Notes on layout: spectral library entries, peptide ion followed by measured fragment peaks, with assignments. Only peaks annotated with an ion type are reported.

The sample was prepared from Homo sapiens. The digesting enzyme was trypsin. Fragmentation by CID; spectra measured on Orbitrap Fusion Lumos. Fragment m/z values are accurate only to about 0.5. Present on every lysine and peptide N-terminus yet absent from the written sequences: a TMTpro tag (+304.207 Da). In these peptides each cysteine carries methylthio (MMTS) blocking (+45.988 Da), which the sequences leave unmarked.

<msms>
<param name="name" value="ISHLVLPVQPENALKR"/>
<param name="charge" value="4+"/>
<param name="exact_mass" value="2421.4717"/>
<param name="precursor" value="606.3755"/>
<peaks>
<p mz="728.44" intensity="100.0" ann="y10(2+)"/>
<p mz="427.88" intensity="90.3" ann="b5(2+)"/>
<p mz="484.44" intensity="76.5" ann="b6(2+)"/>
<p mz="785.13" intensity="47.6" ann="y11(2+)"/>
<p mz="378.36" intensity="47.1" ann="b4(2+)"/>
<p mz="834.67" intensity="34.4" ann="y12(2+)"/>
<p mz="321.89" intensity="26.3" ann="b3(2+)"/>
<p mz="485.86" intensity="25.9" ann="y10(3+)"/>
<p mz="642.44" intensity="10.0" ann="b3"/>
<p mz="523.76" intensity="10.0" ann="y11(3+) or b7-H2O(2+)"/>
<p mz="630.56" intensity="7.8" ann="y8(2+)"/>
<p mz="967.61" intensity="6.4" ann="b6"/>
<p mz="418.36" intensity="4.9" ann="b1"/>
<p mz="854.54" intensity="4.8" ann="b5"/>
<p mz="680.09" intensity="4.4" ann="y9(2+)"/>
<p mz="505.31" intensity="3.9" ann="b2"/>
<p mz="968.55" intensity="3.5" ann="b6 isotope"/>
<p mz="643.38" intensity="3.5" ann="b3 isotope"/>
<p mz="582.39" intensity="2.6" ann="b8(2+)"/>
<p mz="506.29" intensity="1.0" ann="b2 isotope"/>
</peaks>
</msms>
Confidence: 0.99

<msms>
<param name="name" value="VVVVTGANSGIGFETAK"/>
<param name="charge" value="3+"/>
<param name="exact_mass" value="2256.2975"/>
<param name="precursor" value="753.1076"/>
<peaks>
<p mz="895.06" intensity="100.0" ann="b16-H2O(2+)"/>
<p mz="451.30" intensity="88.2" ann="y1"/>
<p mz="651.53" intensity="48.9" ann="b11(2+)"/>
<p mz="522.38" intensity="43.3" ann="y2"/>
<p mz="680.03" intensity="35.8" ann="b12(2+)"/>
<p mz="868.40" intensity="32.0" ann="b15(2+)"/>
<p mz="623.42" intensity="30.9" ann="y3"/>
<p mz="956.55" intensity="26.0" ann="y6"/>
<p mz="930.60" intensity="20.2" ann="b7"/>
<p mz="566.57" intensity="19.9" ann="b9(2+)"/>
<p mz="818.15" intensity="18.6" ann="b14(2+)"/>
<p mz="701.48" intensity="17.7" ann="b4"/>
<p mz="734.53" intensity="16.8" ann="y4-H2O"/>
<p mz="904.23" intensity="16.2" ann="b16(2+)"/>
<p mz="404.29" intensity="14.7" ann="b1"/>
<p mz="957.49" intensity="13.2" ann="y6 isotope"/>
<p mz="1044.71" intensity="12.0" ann="b8"/>
<p mz="802.59" intensity="11.7" ann="b5"/>
<p mz="938.51" intensity="10.9" ann="y6-H2O"/>
<p mz="899.40" intensity="10.8" ann="y5"/>
<p mz="602.33" intensity="9.6" ann="b3"/>
<p mz="728.73" intensity="9.4" ann="y12(2+)"/>
<p mz="452.30" intensity="9.3" ann="y1 isotope"/>
<p mz="594.82" intensity="8.8" ann="b10(2+)"/>
<p mz="503.27" intensity="7.9" ann="b2"/>
<p mz="664.34" intensity="7.3" ann="y10(2+)"/>
<p mz="624.41" intensity="6.9" ann="y3 isotope"/>
<p mz="1188.81" intensity="6.0" ann="b10"/>
<p mz="1126.59" intensity="5.6" ann="y8"/>
<p mz="1127.68" intensity="4.4" ann="y8 isotope"/>
</peaks>
</msms>
Confidence: 0.99

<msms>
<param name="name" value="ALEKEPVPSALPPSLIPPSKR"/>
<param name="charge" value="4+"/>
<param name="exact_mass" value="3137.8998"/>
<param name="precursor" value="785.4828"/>
<peaks>
<p mz="688.54" intensity="100.0" ann="b7(2+)"/>
<p mz="698.62" intensity="55.0" ann="y10(2+)"/>
<p mz="872.54" intensity="39.1" ann="b11(2+)"/>
<p mz="882.46" intensity="36.7" ann="y14(2+)"/>
<p mz="888.49" intensity="24.0" ann="y5"/>
<p mz="980.79" intensity="16.5" ann="y16(2+)"/>
<p mz="1395.81" intensity="13.4" ann="y10"/>
<p mz="816.20" intensity="11.1" ann="b10(2+)"/>
<p mz="1396.82" intensity="8.2" ann="y10 isotope"/>
<p mz="889.45" intensity="7.7" ann="y5 isotope"/>
<p mz="618.41" intensity="6.8" ann="b3"/>
<p mz="755.11" intensity="6.3" ann="y11(2+)"/>
<p mz="1298.76" intensity="4.2" ann="y9"/>
<p mz="1299.80" intensity="3.7" ann="y9 isotope"/>
<p mz="1126.24" intensity="3.5" ann="b16(2+)"/>
<p mz="969.67" intensity="3.0" ann="b13(2+)"/>
<p mz="1375.80" intensity="2.7" ann="b7"/>
<p mz="1001.57" intensity="2.7" ann="y6"/>
<p mz="1376.77" intensity="2.4" ann="b7 isotope"/>
<p mz="1002.77" intensity="2.0" ann="y6 isotope"/>
</peaks>
</msms>
Confidence: 0.99

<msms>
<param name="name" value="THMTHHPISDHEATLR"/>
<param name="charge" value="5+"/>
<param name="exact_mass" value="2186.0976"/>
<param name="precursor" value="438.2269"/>
<peaks>
<p mz="380.37" intensity="100.0" ann="y10(3+)"/>
<p mz="525.44" intensity="54.9" ann="b6(2+)"/>
<p mz="569.96" intensity="30.4" ann="y10(2+)"/>
<p mz="549.16" intensity="22.2" ann="y14(3+)"/>
<p mz="533.87" intensity="20.4" ann="b11(3+)"/>
<p mz="426.03" intensity="17.8" ann="y11(3+)"/>
<p mz="456.89" intensity="15.1" ann="b5(2+)"/>
<p mz="460.29" intensity="14.9" ann="y4"/>
<p mz="543.23" intensity="10.4" ann="b2"/>
<p mz="389.25" intensity="10.1" ann="y3"/>
<p mz="487.92" intensity="8.5" ann="b10(3+)"/>
<p mz="589.36" intensity="6.8" ann="y5"/>
<p mz="406.19" intensity="5.2" ann="b1"/>
<p mz="175.11" intensity="5.1" ann="y1"/>
<p mz="461.30" intensity="4.7" ann="y4 isotope"/>
<p mz="390.23" intensity="2.3" ann="y3 isotope"/>
<p mz="638.36" intensity="2.2" ann="y11(2+)"/>
<p mz="590.31" intensity="1.6" ann="y5 isotope"/>
<p mz="407.35" intensity="1.5" ann="b1 isotope"/>
</peaks>
</msms>
Confidence: 0.99

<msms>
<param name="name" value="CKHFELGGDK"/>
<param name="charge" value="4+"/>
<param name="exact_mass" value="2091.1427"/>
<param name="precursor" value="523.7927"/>
<peaks>
<p mz="433.95" intensity="100.0" ann="b5(3+)"/>
<p mz="471.73" intensity="69.8" ann="b6(3+)"/>
<p mz="490.73" intensity="47.7" ann="b7(3+)"/>
<p mz="680.35" intensity="42.7" ann="y4"/>
<p mz="512.42" intensity="33.8" ann="b3(2+)"/>
<p mz="548.02" intensity="21.4" ann="b9(3+)"/>
<p mz="650.42" intensity="20.2" ann="b5(2+)"/>
<p mz="451.35" intensity="19.6" ann="y1"/>
<p mz="509.79" intensity="19.5" ann="b8(3+)"/>
<p mz="623.34" intensity="19.3" ann="y3"/>
<p mz="793.45" intensity="13.3" ann="y5"/>
<p mz="585.82" intensity="11.0" ann="b4(2+)"/>
<p mz="566.32" intensity="10.6" ann="y2"/>
<p mz="681.31" intensity="9.0" ann="y4 isotope"/>
<p mz="397.33" intensity="8.1" ann="y5(2+)"/>
<p mz="707.03" intensity="6.4" ann="b6(2+)"/>
<p mz="735.35" intensity="4.9" ann="b7(2+)"/>
<p mz="624.42" intensity="4.6" ann="y3 isotope"/>
<p mz="452.29" intensity="4.1" ann="y1 isotope"/>
<p mz="794.39" intensity="4.1" ann="y5 isotope"/>
<p mz="922.52" intensity="2.2" ann="y6"/>
<p mz="567.30" intensity="1.9" ann="y2 isotope"/>
<p mz="923.56" intensity="1.2" ann="y6 isotope"/>
</peaks>
</msms>
Confidence: 0.99

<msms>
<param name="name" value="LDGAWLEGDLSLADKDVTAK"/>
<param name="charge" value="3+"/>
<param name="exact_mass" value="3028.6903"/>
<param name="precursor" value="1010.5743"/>
<peaks>
<p mz="885.35" intensity="100.0" ann="y11(2+)"/>
<p mz="1154.98" intensity="82.5" ann="b16(2+)"/>
<p mz="635.41" intensity="76.9" ann="y6(2+)"/>
<p mz="722.50" intensity="63.7" ann="y4"/>
<p mz="533.44" intensity="55.8" ann="b2"/>
<p mz="1249.06" intensity="54.0" ann="y18(2+)"/>
<p mz="1185.53" intensity="50.9" ann="y16(2+)"/>
<p mz="1204.58" intensity="44.4" ann="b17(2+)"/>
<p mz="1089.67" intensity="43.6" ann="b7"/>
<p mz="1261.69" intensity="39.9" ann="b9"/>
<p mz="693.21" intensity="36.2" ann="y7(2+)"/>
<p mz="847.45" intensity="35.7" ann="b5"/>
<p mz="623.49" intensity="35.7" ann="y3"/>
<p mz="1262.68" intensity="34.9" ann="b9 isotope"/>
<p mz="451.42" intensity="32.7" ann="y1"/>
<p mz="1761.95" intensity="28.1" ann="b14 isotope"/>
<p mz="1306.82" intensity="24.5" ann="y19(2+)"/>
<p mz="960.49" intensity="24.2" ann="b6"/>
<p mz="1097.45" intensity="23.1" ann="b15(2+)"/>
<p mz="828.54" intensity="21.7" ann="y10(2+)"/>
<p mz="1760.86" intensity="20.8" ann="b14"/>
<p mz="942.70" intensity="20.0" ann="y12(2+)"/>
<p mz="1035.70" intensity="19.1" ann="y14(2+)"/>
<p mz="661.38" intensity="19.0" ann="b4"/>
<p mz="1254.85" intensity="18.9" ann="b18(2+)"/>
<p mz="1374.83" intensity="17.3" ann="b10"/>
<p mz="522.39" intensity="15.7" ann="y2"/>
<p mz="848.62" intensity="15.2" ann="b5 isotope"/>
<p mz="418.32" intensity="14.1" ann="b1"/>
<p mz="1290.49" intensity="13.8" ann="b19(2+)"/>
<p mz="837.47" intensity="13.1" ann="y5"/>
<p mz="1384.75" intensity="12.5" ann="y7"/>
</peaks>
</msms>
Confidence: 0.99